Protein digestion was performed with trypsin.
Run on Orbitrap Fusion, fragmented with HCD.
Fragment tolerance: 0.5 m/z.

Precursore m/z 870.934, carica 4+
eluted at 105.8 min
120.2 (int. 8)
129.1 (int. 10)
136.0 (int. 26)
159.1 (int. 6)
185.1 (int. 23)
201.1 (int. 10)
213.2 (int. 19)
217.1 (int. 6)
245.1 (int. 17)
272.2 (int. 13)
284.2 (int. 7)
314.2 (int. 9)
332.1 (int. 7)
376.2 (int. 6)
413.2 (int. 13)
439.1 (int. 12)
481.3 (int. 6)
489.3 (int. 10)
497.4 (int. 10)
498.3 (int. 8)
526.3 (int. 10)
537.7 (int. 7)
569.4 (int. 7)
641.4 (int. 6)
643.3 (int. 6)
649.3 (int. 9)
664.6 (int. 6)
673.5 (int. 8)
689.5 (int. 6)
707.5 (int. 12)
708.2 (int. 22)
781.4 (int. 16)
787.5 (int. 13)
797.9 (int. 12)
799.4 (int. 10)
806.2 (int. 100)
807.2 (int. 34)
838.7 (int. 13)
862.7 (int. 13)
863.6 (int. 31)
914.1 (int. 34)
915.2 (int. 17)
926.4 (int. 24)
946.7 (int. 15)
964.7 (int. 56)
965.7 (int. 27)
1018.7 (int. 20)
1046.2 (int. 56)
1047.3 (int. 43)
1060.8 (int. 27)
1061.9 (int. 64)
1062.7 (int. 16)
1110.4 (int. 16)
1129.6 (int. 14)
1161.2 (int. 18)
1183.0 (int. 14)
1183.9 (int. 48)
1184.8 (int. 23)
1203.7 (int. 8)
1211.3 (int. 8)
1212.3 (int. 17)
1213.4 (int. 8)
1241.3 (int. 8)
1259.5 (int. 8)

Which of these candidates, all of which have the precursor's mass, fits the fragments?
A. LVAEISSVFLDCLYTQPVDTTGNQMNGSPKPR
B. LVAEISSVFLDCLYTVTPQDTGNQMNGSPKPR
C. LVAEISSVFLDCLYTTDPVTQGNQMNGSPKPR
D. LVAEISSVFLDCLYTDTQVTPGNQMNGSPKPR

Option C: LVAEISSVFLDCLYTTDPVTQGNQMNGSPKPR.

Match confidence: 99%
Labelled peaks: 272.2 -> y2+, 497.4 -> y4+, 641.4 -> y6+, 708.2 -> y13++, 806.2 -> y15++, 863.6 -> y16++, 914.1 -> y17++, 964.7 -> y18++, 1046.2 -> y19++, 213.2 -> b2+, 284.2 -> b3+, 413.2 -> b4+, 526.3 -> b5+, 799.4 -> b8+, 946.7 -> b9+, 781.4 -> b8-H2O+, 185.1 -> a2+, 120.2 -> Imm-F, 136.0 -> Imm-Y